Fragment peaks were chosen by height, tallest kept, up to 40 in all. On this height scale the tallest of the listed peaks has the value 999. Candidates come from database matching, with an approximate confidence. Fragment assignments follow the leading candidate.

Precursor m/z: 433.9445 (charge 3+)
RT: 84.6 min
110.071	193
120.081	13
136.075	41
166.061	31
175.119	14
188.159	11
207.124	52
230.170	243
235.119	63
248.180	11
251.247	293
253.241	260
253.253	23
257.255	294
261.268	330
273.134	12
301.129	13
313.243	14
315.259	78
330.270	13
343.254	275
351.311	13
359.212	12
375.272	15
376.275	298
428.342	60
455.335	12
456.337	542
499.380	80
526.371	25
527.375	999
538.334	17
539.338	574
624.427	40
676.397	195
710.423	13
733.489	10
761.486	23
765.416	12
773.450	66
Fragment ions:
110.07  imm(H)
136.08  imm(Y)
207.12  PH-CO internal
230.17  whole tag
235.12  PH internal
273.13  HY-CO internal
301.13  HY internal
315.26  a(1)
343.25  b(1)
376.28  y(1)
428.34  a(2)
456.34  b(2)
499.38  a(3)
527.38  b(3)
539.34  y(2)
624.43  b(4)
676.40  y(3)
733.49  a(5)
761.49  b(5)
773.45  y(4)
Ranking: {"[+229.1629]-LLAPHYK[+229.1629]": "99%"}
Molecular formula: C57[13C]8H104N12[15N]2O13; Mass error: +0.0 ppm; Matched intensity: 73%; Cleavages seen: 6 of 6; Organism: Mytilus galloprovincialis; Precursor neutral mass: 1298.812 Da; Stretches of unproven order: none

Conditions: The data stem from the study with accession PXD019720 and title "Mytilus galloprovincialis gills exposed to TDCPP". The sample material stems from Mytilus galloprovincialis. Recorded for this sample: run type: fraction series; material: gills; mixed conditions: control, solvent control (acetone) and TDCPP 10 µg/L at 7 and 28 days; extract: high pH reversed-phase peptide fraction; fraction: fraction 7. The digest was prepared with trypsin. The instrument in this experiment was LTQ Orbitrap Elite.